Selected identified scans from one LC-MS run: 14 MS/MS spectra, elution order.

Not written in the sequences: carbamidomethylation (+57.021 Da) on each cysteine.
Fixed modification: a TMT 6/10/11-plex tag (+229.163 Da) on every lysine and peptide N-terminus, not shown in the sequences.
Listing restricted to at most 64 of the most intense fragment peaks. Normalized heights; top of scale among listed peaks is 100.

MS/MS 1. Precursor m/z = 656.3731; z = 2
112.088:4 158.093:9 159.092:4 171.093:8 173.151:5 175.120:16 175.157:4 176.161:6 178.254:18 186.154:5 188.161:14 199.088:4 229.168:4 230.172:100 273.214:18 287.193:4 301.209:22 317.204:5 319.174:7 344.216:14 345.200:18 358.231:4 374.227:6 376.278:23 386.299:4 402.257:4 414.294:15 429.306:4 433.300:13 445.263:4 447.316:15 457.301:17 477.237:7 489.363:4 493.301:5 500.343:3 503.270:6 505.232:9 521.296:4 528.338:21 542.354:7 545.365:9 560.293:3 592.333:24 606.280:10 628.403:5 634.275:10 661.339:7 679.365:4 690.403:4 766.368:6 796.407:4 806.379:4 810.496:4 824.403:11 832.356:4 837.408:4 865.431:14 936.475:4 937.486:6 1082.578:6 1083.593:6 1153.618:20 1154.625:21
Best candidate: GSFTGADAK, probability 0.90
Backbone bonds with an ion: 7 of 8 | Neutral mass: 1310.732 Da | Order not shown by the fragments: A6-D7
Peak labels: 376.278 y1 | 447.316 y2 | 690.403 y5 | 287.193 b1 | 374.227 b2 | 521.296 b3 | 679.365 b5 | 865.431 b7 | 936.475 b8 | 429.306 y2-H2O | 493.301 a3 | 230.172 tag ion
Probably mixed in: SGEGTYIK [z=2] - 489.363 y2 | 503.270 b3 | 560.293 b4 | 661.339 b5 | 810.496 y5 | 824.403 b6 | 937.486 b7

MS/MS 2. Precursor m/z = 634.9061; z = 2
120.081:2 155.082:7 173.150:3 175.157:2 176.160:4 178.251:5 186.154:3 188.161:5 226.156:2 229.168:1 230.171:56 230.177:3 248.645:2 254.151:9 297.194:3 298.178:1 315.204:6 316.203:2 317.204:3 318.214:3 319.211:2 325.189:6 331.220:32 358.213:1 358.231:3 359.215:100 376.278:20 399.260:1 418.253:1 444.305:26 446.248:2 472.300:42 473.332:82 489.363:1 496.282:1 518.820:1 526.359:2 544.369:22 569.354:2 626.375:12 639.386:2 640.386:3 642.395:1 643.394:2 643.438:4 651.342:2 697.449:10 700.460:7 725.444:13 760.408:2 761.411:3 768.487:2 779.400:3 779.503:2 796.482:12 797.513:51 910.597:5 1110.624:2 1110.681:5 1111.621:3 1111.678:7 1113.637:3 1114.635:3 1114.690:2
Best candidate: EIPGVAPK, probability 0.99
Backbone bonds with an ion: 7 of 7 | Neutral mass: 1267.798 Da | Order not shown by the fragments: none
Peak labels: 376.278 y1 | 473.332 y2 | 544.369 y3 | 643.438 y4 | 700.460 y5 | 797.513 y6 | 399.260 y6++ | 910.597 y7 | 359.215 b1 | 472.300 b2 | 569.354 b3 | 626.375 b4 | 725.444 b5 | 796.482 b6 | 526.359 y3-H2O | 331.220 a1 | 444.305 a2 | 697.449 a5 | 768.487 a6 | 155.082 internal PG | 254.151 internal PGV | 325.189 internal PGVA | 230.171 tag ion

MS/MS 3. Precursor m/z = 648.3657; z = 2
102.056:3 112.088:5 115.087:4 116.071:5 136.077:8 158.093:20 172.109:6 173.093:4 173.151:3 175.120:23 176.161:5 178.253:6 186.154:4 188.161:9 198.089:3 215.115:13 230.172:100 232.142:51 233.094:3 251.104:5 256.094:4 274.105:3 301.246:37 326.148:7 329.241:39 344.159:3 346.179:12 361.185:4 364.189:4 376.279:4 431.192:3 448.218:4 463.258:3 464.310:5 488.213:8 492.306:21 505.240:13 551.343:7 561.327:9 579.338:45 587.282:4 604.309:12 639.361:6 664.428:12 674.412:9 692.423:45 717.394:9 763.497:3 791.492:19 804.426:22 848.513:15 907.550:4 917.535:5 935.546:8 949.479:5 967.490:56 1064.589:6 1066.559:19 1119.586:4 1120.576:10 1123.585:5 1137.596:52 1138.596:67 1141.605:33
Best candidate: VYSLVGSEGR, probability 0.99
Backbone bonds with an ion: 9 of 9 | Neutral mass: 1294.717 Da | Order not shown by the fragments: none
Peak labels: 175.120 y1 | 232.142 y2 | 361.185 y3 | 448.218 y4 | 505.240 y5 | 604.309 y6 | 717.394 y7 | 804.426 y8 | 967.490 y9 | 329.241 b1 | 492.306 b2 | 579.338 b3 | 692.423 b4 | 791.492 b5 | 848.513 b6 | 935.546 b7 | 1064.589 b8 | 158.093 y1-NH3 | 215.115 y2-NH3 | 344.159 y3-NH3 | 431.192 y4-NH3 | 488.213 y5-NH3 | 587.282 y6-NH3 | 949.479 y9-H2O | 561.327 b3-H2O | 674.412 b4-H2O | 917.535 b7-H2O | 301.246 a1 | 464.310 a2 | 551.343 a3 | 664.428 a4 | 763.497 a5 | 907.550 a7 | 639.361 precursor-H2O++ | 233.094 internal YS-H2O | 251.104 internal YS | 256.094 internal GSE-H2O | 274.105 internal GSE | 346.179 internal YSL-H2O | 364.189 internal YSL | 463.258 internal YSLV | 102.056 Imm-E | 112.088 Imm-R-NH3 | 136.077 Imm-Y | 230.172 tag ion

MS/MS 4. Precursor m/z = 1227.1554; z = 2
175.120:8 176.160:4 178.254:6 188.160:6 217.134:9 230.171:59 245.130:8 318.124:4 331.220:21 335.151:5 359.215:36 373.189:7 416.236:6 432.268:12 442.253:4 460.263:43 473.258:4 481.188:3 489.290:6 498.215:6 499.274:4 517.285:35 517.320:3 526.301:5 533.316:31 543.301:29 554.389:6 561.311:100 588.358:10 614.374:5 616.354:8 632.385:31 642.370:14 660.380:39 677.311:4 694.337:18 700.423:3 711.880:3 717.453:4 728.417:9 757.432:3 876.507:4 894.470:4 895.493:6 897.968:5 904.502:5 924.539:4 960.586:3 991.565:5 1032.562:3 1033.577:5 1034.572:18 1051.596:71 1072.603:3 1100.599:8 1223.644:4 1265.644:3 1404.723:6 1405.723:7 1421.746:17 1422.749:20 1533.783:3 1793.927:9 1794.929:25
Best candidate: ETTVPFQPTGDKPVYCR, probability 0.99
Backbone bonds with an ion: 13 of 16 | Neutral mass: 2452.296 Da | Order not shown by the fragments: P8-T9, G10-D11, P13-V14
Peak labels: 175.120 y1 | 335.151 y2 | 498.215 y3 | 694.337 y5 | 1051.596 y6 | 1223.644 y8 | 1421.746 y10 | 1793.927 y13 | 359.215 b1 | 460.263 b2 | 561.311 b3 | 660.380 b4 | 757.432 b5 | 904.502 b6 | 1032.562 b7 | 318.124 y2-NH3 | 481.188 y3-NH3 | 677.311 y5-NH3 | 1034.572 y6-NH3 | 1404.723 y10-NH3 | 442.253 b2-H2O | 543.301 b3-H2O | 642.370 b4-H2O | 331.220 a1 | 432.268 a2 | 533.316 a3 | 632.385 a4 | 876.507 a6 | 217.134 internal PF-CO | 245.130 internal PF | 373.189 internal PFQ | 554.389 internal KPV | 717.453 internal KPVY | 728.417 internal PTGDK | 230.171 tag ion | 1405.723 y10-NH3 isotope | 1422.749 y10 isotope

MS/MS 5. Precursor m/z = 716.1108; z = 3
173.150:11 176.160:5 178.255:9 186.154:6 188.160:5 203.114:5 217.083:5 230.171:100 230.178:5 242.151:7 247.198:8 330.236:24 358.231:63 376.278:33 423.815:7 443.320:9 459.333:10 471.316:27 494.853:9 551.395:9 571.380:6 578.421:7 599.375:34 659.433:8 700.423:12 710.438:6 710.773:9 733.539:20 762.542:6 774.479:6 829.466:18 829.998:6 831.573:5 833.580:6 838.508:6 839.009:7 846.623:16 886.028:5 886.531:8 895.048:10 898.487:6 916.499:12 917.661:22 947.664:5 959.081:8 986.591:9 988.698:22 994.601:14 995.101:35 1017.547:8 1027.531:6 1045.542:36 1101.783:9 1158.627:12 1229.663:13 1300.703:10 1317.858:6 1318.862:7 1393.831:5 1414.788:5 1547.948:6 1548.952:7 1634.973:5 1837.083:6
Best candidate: QLQTESELAALKK, probability 0.99
Backbone bonds with an ion: 12 of 12 | Neutral mass: 2145.311 Da | Order not shown by the fragments: none
Peak labels: 376.278 y1 | 733.539 y2 | 846.623 y3 | 423.815 y3++ | 917.661 y4 | 459.333 y4++ | 988.698 y5 | 494.853 y5++ | 1101.783 y6 | 551.395 y6++ | 1317.858 y8 | 659.433 y8++ | 1547.948 y10 | 774.479 y10++ | 838.508 y11++ | 895.048 y12++ | 358.231 b1 | 471.316 b2 | 599.375 b3 | 700.423 b4 | 829.466 b5 | 916.499 b6 | 1045.542 b7 | 1158.627 b8 | 1229.663 b9 | 1300.703 b10 | 886.028 b12++ | 829.998 y11-NH3++ | 886.531 y12-NH3++ | 898.487 b6-H2O | 1027.531 b7-H2O | 330.236 a1 | 443.320 a2 | 571.380 a3 | 1017.547 a7 | 710.438 precursor-NH3+++ | 217.083 internal ES | 242.151 internal LQ | 230.171 tag ion | 710.773 precursor-NH3+++ isotope | 839.009 y11++ isotope | 1318.862 y8 isotope | 1548.952 y10 isotope

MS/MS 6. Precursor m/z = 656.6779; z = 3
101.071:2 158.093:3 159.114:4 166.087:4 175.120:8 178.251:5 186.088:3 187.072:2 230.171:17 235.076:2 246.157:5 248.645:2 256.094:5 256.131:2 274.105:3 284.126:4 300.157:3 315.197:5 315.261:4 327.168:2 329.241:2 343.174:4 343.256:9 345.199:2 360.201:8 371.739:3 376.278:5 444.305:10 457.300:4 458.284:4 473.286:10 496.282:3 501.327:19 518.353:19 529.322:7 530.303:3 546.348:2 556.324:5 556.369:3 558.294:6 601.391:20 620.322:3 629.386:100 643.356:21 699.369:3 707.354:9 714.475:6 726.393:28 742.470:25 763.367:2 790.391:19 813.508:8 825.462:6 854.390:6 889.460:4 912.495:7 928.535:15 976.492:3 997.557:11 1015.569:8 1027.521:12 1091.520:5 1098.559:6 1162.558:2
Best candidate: LTGQIADSVM(ox)SM(ox)LNAR, probability 0.99
Backbone bonds with an ion: 15 of 15 | Neutral mass: 1967.012 Da | Order not shown by the fragments: none
Peak labels: 175.120 y1 | 246.157 y2 | 360.201 y3 | 473.286 y4 | 620.322 y5 | 707.354 y6 | 854.390 y7 | 343.256 b1 | 444.305 b2 | 501.327 b3 | 629.386 b4 | 742.470 b5 | 813.508 b6 | 928.535 b7 | 1015.569 b8 | 158.093 y1-NH3 | 343.174 y3-NH3 | 556.324 y5-CH4SO | 643.356 y6-CH4SO | 790.391 y7-CH4SO | 889.460 y8-CH4SO | 976.492 y9-CH4SO | 1091.520 y10-CH4SO | 1162.558 y11-CH4SO | 997.557 b8-H2O | 315.261 a1 | 601.391 a4 | 714.475 a5 | 186.088 internal GQ | 187.072 internal AD | 235.076 internal M(ox)S | 256.094 internal ADS-H2O | 274.105 internal ADS | 300.157 internal IAD | 101.071 Imm-Q | 230.171 tag ion

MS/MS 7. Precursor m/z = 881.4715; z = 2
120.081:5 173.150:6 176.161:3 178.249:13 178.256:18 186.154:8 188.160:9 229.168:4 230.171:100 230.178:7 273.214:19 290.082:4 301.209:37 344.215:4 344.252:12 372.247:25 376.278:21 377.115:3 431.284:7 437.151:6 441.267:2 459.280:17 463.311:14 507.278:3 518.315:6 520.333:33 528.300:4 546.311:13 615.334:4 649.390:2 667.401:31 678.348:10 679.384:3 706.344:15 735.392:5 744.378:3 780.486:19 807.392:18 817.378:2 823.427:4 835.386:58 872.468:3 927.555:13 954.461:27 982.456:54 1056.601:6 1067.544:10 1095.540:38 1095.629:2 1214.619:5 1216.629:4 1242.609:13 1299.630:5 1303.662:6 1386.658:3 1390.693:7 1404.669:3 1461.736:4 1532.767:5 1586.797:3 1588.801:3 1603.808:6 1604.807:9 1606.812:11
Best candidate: AASSCEFLFGSK, probability 0.99
Backbone bonds with an ion: 11 of 11 | Neutral mass: 1760.928 Da | Order not shown by the fragments: none
Peak labels: 376.278 y1 | 463.311 y2 | 520.333 y3 | 667.401 y4 | 780.486 y5 | 927.555 y6 | 1056.601 y7 | 1216.629 y8 | 1303.662 y9 | 1390.693 y10 | 1461.736 y11 | 301.209 b1 | 372.247 b2 | 459.280 b3 | 546.311 b4 | 706.344 b5 | 835.386 b6 | 982.456 b7 | 1095.540 b8 | 1242.609 b9 | 1299.630 b10 | 1386.658 b11 | 649.390 y4-H2O | 441.267 b3-H2O | 528.300 b4-H2O | 817.378 b6-H2O | 273.214 a1 | 344.252 a2 | 431.284 a3 | 518.315 a4 | 678.348 a5 | 807.392 a6 | 954.461 a7 | 1067.544 a8 | 1214.619 a9 | 872.468 precursor-H2O++ | 290.082 internal CE | 377.115 internal SCE | 437.151 internal CEF | 120.081 Imm-F | 230.171 tag ion

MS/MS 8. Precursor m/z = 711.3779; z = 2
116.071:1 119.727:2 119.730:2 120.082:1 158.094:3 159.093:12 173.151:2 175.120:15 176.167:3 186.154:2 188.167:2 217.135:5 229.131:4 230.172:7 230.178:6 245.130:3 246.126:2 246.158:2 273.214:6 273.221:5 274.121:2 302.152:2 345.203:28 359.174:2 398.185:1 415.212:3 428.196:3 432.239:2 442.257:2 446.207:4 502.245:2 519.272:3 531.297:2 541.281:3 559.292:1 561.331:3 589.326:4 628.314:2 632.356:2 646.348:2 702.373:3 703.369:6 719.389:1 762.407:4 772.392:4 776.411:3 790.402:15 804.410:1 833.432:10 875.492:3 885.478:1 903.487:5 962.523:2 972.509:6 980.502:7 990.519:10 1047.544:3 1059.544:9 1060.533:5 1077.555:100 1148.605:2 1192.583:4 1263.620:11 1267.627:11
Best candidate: DPFGGSISWAR, probability 0.99
Backbone bonds with an ion: 10 of 10 | Neutral mass: 1420.741 Da | Order not shown by the fragments: none
Peak labels: 175.120 y1 | 246.158 y2 | 432.239 y3 | 519.272 y4 | 632.356 y5 | 719.389 y6 | 776.411 y7 | 833.432 y8 | 980.502 y9 | 1077.555 y10 | 345.203 b1 | 442.257 b2 | 589.326 b3 | 646.348 b4 | 703.369 b5 | 790.402 b6 | 903.487 b7 | 990.519 b8 | 158.094 y1-NH3 | 229.131 y2-NH3 | 415.212 y3-NH3 | 502.245 y4-NH3 | 1059.544 y10-H2O | 1060.533 y10-NH3 | 772.392 b6-H2O | 885.478 b7-H2O | 972.509 b8-H2O | 561.331 a3 | 762.407 a6 | 875.492 a7 | 962.523 a8 | 702.373 precursor-H2O++ | 217.135 internal PF-CO | 245.130 internal PF | 246.126 internal SW-CO | 274.121 internal SW | 302.152 internal PFG | 359.174 internal PFGG | 446.207 internal PFGGS | 559.292 internal PFGGSI | 120.082 Imm-F | 159.093 Imm-W | 230.172 tag ion

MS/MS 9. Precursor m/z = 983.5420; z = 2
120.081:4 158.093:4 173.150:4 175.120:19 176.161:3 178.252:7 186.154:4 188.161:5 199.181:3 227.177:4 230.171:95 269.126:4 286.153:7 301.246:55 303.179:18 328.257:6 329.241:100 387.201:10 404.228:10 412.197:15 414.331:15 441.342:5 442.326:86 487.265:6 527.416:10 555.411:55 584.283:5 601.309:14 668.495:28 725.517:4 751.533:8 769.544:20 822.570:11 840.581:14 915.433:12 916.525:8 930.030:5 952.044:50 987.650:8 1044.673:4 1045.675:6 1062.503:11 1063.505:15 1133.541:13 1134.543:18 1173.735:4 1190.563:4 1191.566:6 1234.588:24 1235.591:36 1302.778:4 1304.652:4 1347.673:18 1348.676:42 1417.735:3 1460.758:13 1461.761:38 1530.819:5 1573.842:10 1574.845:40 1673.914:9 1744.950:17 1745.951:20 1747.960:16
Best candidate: VIILTAFGQENM(ox)TQR, probability 0.99
Backbone bonds with an ion: 11 of 14 | Neutral mass: 1965.069 Da | Order not shown by the fragments: Q9-M12
Peak labels: 175.120 y1 | 303.179 y2 | 404.228 y3 | 329.241 b1 | 442.326 b2 | 555.411 b3 | 668.495 b4 | 769.544 b5 | 840.581 b6 | 987.650 b7 | 1044.673 b8 | 158.093 y1-NH3 | 286.153 y2-NH3 | 387.201 y3-NH3 | 487.265 y4-CH4SO | 601.309 y5-CH4SO | 915.433 y8-CH4SO | 1062.503 y9-CH4SO | 1133.541 y10-CH4SO | 1234.588 y11-CH4SO | 1347.673 y12-CH4SO | 1460.758 y13-CH4SO | 1573.842 y14-CH4SO | 751.533 b5-H2O | 822.570 b6-H2O | 301.246 a1 | 414.331 a2 | 527.416 a3 | 199.181 internal II-CO | 227.177 internal II | 120.081 Imm-F | 230.171 tag ion | 1134.543 y10-CH4SO isotope

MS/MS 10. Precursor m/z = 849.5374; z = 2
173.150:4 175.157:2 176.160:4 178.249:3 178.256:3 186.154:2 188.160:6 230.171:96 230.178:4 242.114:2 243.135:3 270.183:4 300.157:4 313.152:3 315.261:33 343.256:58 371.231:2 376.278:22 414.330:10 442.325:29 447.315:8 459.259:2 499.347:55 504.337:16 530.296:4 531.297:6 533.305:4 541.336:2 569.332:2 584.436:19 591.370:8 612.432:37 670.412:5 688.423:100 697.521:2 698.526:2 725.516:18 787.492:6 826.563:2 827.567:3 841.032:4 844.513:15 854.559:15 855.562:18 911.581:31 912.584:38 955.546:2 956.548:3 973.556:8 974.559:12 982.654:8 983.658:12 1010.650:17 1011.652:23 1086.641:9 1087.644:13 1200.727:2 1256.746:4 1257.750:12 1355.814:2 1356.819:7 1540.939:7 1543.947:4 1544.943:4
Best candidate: LVGILEGVPSGAK, probability 0.99
Backbone bonds with an ion: 12 of 12 | Neutral mass: 1697.060 Da | Order not shown by the fragments: none
Peak labels: 376.278 y1 | 447.315 y2 | 504.337 y3 | 591.370 y4 | 688.423 y5 | 787.492 y6 | 844.513 y7 | 973.556 y8 | 1086.641 y9 | 1256.746 y11 | 1355.814 y12 | 343.256 b1 | 442.325 b2 | 499.347 b3 | 612.432 b4 | 725.516 b5 | 854.559 b6 | 911.581 b7 | 1010.650 b8 | 670.412 y5-H2O | 955.546 y8-H2O | 315.261 a1 | 414.330 a2 | 584.436 a4 | 697.521 a5 | 826.563 a6 | 982.654 a8 | 242.114 internal PSG | 243.135 internal LE | 270.183 internal VGI | 300.157 internal LEG | 313.152 internal PSGA | 230.171 tag ion

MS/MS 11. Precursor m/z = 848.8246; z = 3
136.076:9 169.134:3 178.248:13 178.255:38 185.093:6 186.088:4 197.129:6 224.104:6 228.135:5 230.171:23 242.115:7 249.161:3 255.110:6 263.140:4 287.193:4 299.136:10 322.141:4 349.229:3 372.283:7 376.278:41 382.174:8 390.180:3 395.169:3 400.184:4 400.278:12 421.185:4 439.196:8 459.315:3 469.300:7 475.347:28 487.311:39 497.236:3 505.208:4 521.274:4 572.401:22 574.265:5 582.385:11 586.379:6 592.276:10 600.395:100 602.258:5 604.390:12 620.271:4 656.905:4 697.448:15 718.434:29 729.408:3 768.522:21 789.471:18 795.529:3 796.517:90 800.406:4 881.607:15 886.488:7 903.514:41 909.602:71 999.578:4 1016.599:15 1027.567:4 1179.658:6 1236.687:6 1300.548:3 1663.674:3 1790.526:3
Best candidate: GISLPVLPSGGTGYINANEVK, probability 0.99
Backbone bonds with an ion: 16 of 20 | Neutral mass: 2543.452 Da | Order not shown by the fragments: P8-T12
Peak labels: 376.278 y1 | 475.347 y2 | 604.390 y3 | 718.434 y4 | 789.471 y5 | 903.514 y6 | 1016.599 y7 | 1179.658 y8 | 1236.687 y9 | 287.193 b1 | 400.278 b2 | 487.311 b3 | 600.395 b4 | 697.448 b5 | 796.517 b6 | 909.602 b7 | 586.379 y3-H2O | 886.488 y6-NH3 | 999.578 y7-NH3 | 469.300 b3-H2O | 582.385 b4-H2O | 372.283 a2 | 459.315 a3 | 572.401 a4 | 768.522 a6 | 881.607 a7 | 169.134 internal PV-CO | 185.093 internal PS | 186.088 internal NA | 197.129 internal PV | 224.104 internal PSG-H2O | 228.135 internal IN | 242.115 internal PSG | 299.136 internal PSGG | 322.141 internal TGY | 400.184 internal PSGGT | 136.076 Imm-Y | 230.171 tag ion

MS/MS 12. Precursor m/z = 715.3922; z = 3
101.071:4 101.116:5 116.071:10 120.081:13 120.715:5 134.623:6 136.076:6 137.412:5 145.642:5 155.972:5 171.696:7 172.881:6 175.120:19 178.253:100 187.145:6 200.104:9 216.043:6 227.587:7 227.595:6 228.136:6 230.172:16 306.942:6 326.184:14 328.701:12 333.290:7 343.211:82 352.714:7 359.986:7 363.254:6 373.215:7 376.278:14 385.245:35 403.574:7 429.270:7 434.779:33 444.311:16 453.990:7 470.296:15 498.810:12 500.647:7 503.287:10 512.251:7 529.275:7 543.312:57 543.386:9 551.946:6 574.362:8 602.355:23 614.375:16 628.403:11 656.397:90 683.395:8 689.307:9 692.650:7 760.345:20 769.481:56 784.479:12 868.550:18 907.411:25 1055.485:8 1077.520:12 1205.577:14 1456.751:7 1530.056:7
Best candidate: AGANILVAGAAVFACADPAR, probability 0.99
Backbone bonds with an ion: 13 of 19 | Neutral mass: 2143.155 Da | Order not shown by the fragments: A1-A3, G9-A10, A11-V12, A16-D17, P18-A19
Peak labels: 175.120 y1 | 343.211 y3 | 529.275 y5 | 689.307 y6 | 760.345 y7 | 907.411 y8 | 1077.520 y10 | 1205.577 y12 | 429.270 b3 | 543.312 b4 | 656.397 b5 | 769.481 b6 | 868.550 b7 | 326.184 y3-NH3 | 512.251 y5-NH3 | 628.403 a5 | 200.104 internal AGA | 228.136 internal NI | 120.081 Imm-F | 230.172 tag ion

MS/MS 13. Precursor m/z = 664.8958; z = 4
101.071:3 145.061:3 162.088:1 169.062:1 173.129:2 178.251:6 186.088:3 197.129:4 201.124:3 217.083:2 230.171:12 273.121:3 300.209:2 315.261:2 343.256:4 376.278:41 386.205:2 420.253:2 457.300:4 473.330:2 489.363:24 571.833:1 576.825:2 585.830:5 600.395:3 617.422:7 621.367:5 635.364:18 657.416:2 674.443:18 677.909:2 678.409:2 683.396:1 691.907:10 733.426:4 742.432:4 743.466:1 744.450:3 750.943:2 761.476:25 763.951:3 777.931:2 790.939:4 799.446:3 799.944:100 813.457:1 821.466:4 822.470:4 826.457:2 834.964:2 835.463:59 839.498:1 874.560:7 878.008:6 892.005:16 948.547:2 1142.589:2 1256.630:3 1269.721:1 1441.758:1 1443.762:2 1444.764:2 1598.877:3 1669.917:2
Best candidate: INPERPFSVLTDAILSGQIK, probability 0.99
Backbone bonds with an ion: 16 of 19 | Neutral mass: 2655.554 Da | Order not shown by the fragments: P3-E4, P6-S8
Peak labels: 376.278 y1 | 489.363 y2 | 617.422 y3 | 674.443 y4 | 761.476 y5 | 874.560 y6 | 343.256 b1 | 457.300 b2 | 683.396 b4 | 839.498 b5 | 420.253 b5++ | 585.830 b8++ | 1269.721 b9 | 635.364 b9++ | 691.907 b10++ | 742.432 b11++ | 1598.877 b12 | 799.944 b12++ | 1669.917 b13 | 835.463 b13++ | 892.005 b14++ | 948.547 b15++ | 600.395 y3-NH3 | 657.416 y4-NH3 | 743.466 y5-H2O | 744.450 y5-NH3 | 822.470 b5-NH3 | 576.825 b8-H2O++ | 733.426 b11-H2O++ | 790.939 b12-H2O++ | 826.457 b13-H2O++ | 315.261 a1 | 145.061 internal SG | 173.129 internal LS-CO | 186.088 internal GQ | 201.124 internal LS | 217.083 internal TD | 273.121 internal SGQ | 386.205 internal LSGQ | 101.071 Imm-Q | 230.171 tag ion

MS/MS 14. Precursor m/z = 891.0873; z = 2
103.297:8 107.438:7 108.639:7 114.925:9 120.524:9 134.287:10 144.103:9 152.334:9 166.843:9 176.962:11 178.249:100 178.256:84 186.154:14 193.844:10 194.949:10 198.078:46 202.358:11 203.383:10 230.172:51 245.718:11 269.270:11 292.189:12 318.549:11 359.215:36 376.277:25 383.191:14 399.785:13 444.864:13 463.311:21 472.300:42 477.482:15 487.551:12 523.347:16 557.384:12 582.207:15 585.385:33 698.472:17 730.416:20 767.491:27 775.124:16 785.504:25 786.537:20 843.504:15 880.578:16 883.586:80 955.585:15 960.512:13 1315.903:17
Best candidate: EIILSLPPLISK, probability 0.99
Backbone bonds with an ion: 9 of 11 | Neutral mass: 1780.160 Da | Order not shown by the fragments: P8-I10
Peak labels: 376.277 y1 | 463.311 y2 | 786.537 y5 | 883.586 y6 | 359.215 b1 | 472.300 b2 | 585.385 b3 | 698.472 b4 | 785.504 b5 | 767.491 b5-H2O | 880.578 b6-H2O | 557.384 a3 | 230.172 tag ion

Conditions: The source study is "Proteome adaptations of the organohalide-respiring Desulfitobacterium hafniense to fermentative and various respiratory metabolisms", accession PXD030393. The sample under study is from Desulfitobacterium hafniense DCB-2. Recorded for this sample: strain: DCB-2; material: cells; extract: OFF-Gel peptide fraction; fraction: 07. enzyme=trypsin. Mass spectrometer Orbitrap Fusion Lumos, fragmentation HCD.